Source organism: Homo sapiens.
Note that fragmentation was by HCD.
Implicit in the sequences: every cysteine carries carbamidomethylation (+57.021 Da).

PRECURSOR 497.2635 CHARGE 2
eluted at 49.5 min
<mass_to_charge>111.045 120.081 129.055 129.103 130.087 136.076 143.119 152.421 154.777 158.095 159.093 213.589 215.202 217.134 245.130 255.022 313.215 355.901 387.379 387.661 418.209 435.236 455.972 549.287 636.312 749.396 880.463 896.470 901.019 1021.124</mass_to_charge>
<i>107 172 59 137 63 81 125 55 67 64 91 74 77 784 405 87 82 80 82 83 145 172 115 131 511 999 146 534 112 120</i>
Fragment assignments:
mz,ion
435.236,y3 +PYR
549.287,y4 +N
636.312,y5 +S
749.396,y6 +L
896.470,y7 +F
245.130,b2 +PF
158.095,y1-NH3
418.209,y3-NH3
217.134,a2
120.081,Imm-F
136.076,Imm-Y
Possible sequences:
* PFLSNPYR	99%
Modifications: none | Chemical formula: C47H68N12O12 | Mass error: +4.5 ppm | Intensity explained: 69% | Cleavages seen: 5 of 7 | Protein match: Apoptosis-stimulating of p53 protein 2 (TP53BP2, Q13625) | Protein positions: 704-711 | Taxon: Homo sapiens | Order not fixed by the main ion series: P6-R8